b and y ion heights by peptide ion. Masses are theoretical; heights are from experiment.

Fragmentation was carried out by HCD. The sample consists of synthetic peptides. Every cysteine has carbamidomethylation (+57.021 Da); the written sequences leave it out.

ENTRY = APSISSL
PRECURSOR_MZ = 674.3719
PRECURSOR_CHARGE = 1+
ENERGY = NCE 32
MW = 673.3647
|mass/charge|rel. int.|label|
|-----|-----|-----|
|169.097|50|b2|
|219.134|22|y2|
|256.129|100|b3|
|306.166|17|y3|
|369.213|36|b4|
|456.245|34|b5|
|543.277|13|b6|
|603.335|25|y6|
//

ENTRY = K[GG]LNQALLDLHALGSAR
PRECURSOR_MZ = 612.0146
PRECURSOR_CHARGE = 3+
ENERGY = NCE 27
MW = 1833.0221
|mass/charge|rel. int.|label|
|-----|-----|-----|
|175.119|9|y1|
|356.198|22|y7^2|
|356.229|14|b2|
|390.210|17|y4|
|412.741|51|y8^2|
|470.254|18|y9^2|
|503.294|26|y5|
|526.796|16|y10^2|
|574.331|86|y6|
|583.338|17|y11^2|
|598.331|9|b4|
|618.857|37|y12^2|
|630.857|15|b10^2|
|666.375|20|b11^2|
|669.368|9|b5|
|682.886|19|y13^2|
|711.390|28|y7|
|739.907|100|y14^2|
|782.452|11|b6|
|796.449|24|y15^2|
|824.474|9|y8|
|939.501|16|y9|
|1010.563|24|b8|
|1123.647|7|b9|
//

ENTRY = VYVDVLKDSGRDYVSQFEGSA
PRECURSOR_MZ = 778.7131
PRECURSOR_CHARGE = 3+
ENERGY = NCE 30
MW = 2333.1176
|mass/charge|rel. int.|label|
|-----|-----|-----|
|177.087|63|y2|
|234.108|31|y3|
|263.139|100|b2|
|363.151|12|y4|
|477.234|53|b4|
|510.219|19|y5|
|576.303|27|b5|
|689.387|12|b6|
|805.415|28|b14^2|
|848.931|23|b15^2|
|912.960|60|b16^2|
|986.494|31|b17^2|
|1036.500|30|y19^2|
|1051.016|35|b18^2|
|1079.526|29|b19^2|
//

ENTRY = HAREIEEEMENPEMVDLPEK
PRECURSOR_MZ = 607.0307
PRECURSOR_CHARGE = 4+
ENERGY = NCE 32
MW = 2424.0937
|mass/charge|rel. int.|label|
|-----|-----|-----|
|147.113|12|y1|
|187.108|2|y3^2|
|209.103|4|b2|
|276.155|4|y2|
|368.690|6|b6^2|
|373.208|77|y3|
|416.218|2|y7^2|
|433.212|14|b7^2|
|486.292|34|y4|
|489.217|4|b12^3|
|494.247|4|b4|
|497.733|100|b8^2|
|529.265|24|y9^2|
|563.253|53|b9^2|
|601.319|31|y5|
|607.331|61|b5|
|627.775|84|b10^2|
|684.796|94|b11^2|
|700.388|35|y6|
|733.322|2|b12^2|
|736.374|9|b6|
|797.844|10|b13^2|
|831.428|70|y7|
|865.416|12|b7|
|960.471|10|y8|
|994.459|29|b8|
|1057.523|6|y9|
|1125.499|8|b9|
|1254.542|7|b10|
|1368.585|4|b11|
//

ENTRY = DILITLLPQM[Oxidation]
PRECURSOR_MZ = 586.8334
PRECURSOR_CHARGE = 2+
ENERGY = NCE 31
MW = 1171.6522
|mass/charge|rel. int.|label|
|-----|-----|-----|
|166.053|10|y1|
|229.118|38|b2|
|294.112|6|y2|
|342.202|25|b3|
|391.165|100|y3|
|504.249|16|y4|
|556.334|5|b5|
|669.418|4|b6|
//

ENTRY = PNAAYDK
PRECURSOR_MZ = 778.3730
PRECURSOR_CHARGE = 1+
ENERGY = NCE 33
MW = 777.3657
|mass/charge|rel. int.|label|
|-----|-----|-----|
|147.113|12|y1|
|212.103|50|b2|
|262.140|24|y2|
|283.140|100|b3|
|354.177|69|b4|
|425.203|39|y3|
|496.240|30|y4|
|517.241|16|b5|
|567.277|30|y5|
|632.267|23|b6|
|681.320|14|y6|
//

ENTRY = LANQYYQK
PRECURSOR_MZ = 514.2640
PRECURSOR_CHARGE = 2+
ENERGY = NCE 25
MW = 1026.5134
|mass/charge|rel. int.|label|
|-----|-----|-----|
|147.113|24|y1|
|185.128|82|b2|
|275.171|14|y2|
|299.171|12|b3|
|365.182|3|y5^2|
|422.203|39|y6^2|
|427.230|9|b4|
|438.235|25|y3|
|457.722|10|y7^2|
|590.293|6|b5|
|601.298|36|y4|
|729.357|18|y5|
|753.357|3|b6|
|843.400|100|y6|
|881.415|3|b7|
|914.437|45|y7|
//

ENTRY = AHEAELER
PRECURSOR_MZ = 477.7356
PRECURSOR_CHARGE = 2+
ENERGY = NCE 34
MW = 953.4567
|mass/charge|rel. int.|label|
|-----|-----|-----|
|175.119|22|y1|
|209.103|72|b2|
|304.162|2|y2|
|338.146|16|b3|
|417.246|10|y3|
|442.217|52|y7^2|
|546.288|8|y4|
|617.325|51|y5|
|746.368|100|y6|
|883.427|2|y7|
//

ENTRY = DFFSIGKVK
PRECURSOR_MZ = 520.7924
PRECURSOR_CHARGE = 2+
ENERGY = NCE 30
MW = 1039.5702
|mass/charge|rel. int.|label|
|-----|-----|-----|
|147.113|10|y1|
|246.181|7|y2|
|263.103|61|b2|
|374.276|4|y3|
|389.745|32|y7^2|
|410.171|11|b3|
|431.298|34|y4|
|463.279|11|y8^2|
|497.203|6|b4|
|544.382|29|y5|
|631.414|95|y6|
|778.482|100|y7|
|894.472|6|b8|
//